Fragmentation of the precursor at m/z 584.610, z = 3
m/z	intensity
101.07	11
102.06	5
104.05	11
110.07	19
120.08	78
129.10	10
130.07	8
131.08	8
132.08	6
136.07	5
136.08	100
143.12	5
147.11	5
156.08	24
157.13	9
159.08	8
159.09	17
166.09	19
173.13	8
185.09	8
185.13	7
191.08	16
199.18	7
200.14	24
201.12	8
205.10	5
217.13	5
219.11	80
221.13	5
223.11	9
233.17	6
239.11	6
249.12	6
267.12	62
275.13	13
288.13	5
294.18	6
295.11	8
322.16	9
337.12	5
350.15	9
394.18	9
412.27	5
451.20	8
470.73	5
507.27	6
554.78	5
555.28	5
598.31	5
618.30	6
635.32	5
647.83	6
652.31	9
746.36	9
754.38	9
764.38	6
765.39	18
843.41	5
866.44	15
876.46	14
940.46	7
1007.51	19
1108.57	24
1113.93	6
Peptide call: YMYWTMLQQLTHH, confident, 99%
Modifications: none | Molecular formula: C81H114N20O20S2 | Calculated mass: 1750.7960 Da | Cleavages seen: 9 of 12 | Protein match: Fumarylacetoacetase (FAH, P16930) | Species: Homo sapiens | Neutral mass: 1750.808 Da | Order not shown by the fragments: Y1-M2, L7-Q8, T11-H12
Ion assignments:
101.07 imm(Q)
104.05 imm(M)
110.07 imm(H)
136.08 imm(Y)
156.08 y1
159.09 imm(W)
267.12 a2
295.11 b2
394.18 y3
451.20 internal YWT
507.27 y4
554.78 y9++
555.28 y9++ isotope
618.30 y5-NH3
635.32 y5
647.83 y10++
746.36 y6-NH3
876.46 y7
1007.51 y8
1108.57 y9

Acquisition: Sample organism: Homo sapiens. Recorded for this sample: material: FFPE prostate tissue; extract: whole cell protein extract; method: super-SILAC spike-in, SAX fractionation, Q Exactive. The fragmentation method was HCD.